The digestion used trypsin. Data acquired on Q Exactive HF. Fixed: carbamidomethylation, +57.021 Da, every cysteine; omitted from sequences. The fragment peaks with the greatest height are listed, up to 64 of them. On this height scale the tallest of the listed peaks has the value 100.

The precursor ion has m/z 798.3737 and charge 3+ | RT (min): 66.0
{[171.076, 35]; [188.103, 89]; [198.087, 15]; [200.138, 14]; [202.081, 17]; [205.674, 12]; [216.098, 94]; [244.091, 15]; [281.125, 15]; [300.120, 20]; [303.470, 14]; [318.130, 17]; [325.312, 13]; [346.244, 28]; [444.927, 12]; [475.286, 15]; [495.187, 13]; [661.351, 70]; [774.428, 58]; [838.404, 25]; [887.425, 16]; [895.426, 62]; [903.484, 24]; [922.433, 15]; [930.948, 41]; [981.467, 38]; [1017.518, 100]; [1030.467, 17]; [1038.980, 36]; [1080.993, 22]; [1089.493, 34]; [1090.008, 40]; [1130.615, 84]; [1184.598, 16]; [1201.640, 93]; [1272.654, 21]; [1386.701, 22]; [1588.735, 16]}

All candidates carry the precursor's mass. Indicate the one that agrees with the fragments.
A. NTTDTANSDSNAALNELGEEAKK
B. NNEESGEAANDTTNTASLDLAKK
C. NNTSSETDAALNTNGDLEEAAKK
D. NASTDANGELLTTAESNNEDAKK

A (NTTDTANSDSNAALNELGEEAKK).

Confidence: secure, 99%
Peak identities:
- 188.10: a2
- 198.09: b2-H2O
- 200.14: internal AK
- 202.08: internal NS
- 216.10: b2
- 244.09: internal NE
- 300.12: b3-NH3
- 318.13: internal TTD
- 346.24: y3
- 475.29: y4
- 661.35: y6
- 774.43: y7
- 838.40: y16²⁺
- 895.43: y17²⁺
- 903.48: y8
- 922.43: y18-NH3²⁺
- 930.95: y18²⁺
- 981.47: y19²⁺
- 1017.52: y9
- 1030.47: y20-NH3²⁺
- 1038.98: y20²⁺
- 1080.99: y21-NH3²⁺
- 1089.49: y21²⁺
- 1130.62: y10
- 1184.60: y11-NH3
- 1201.64: y11
- 1386.70: y13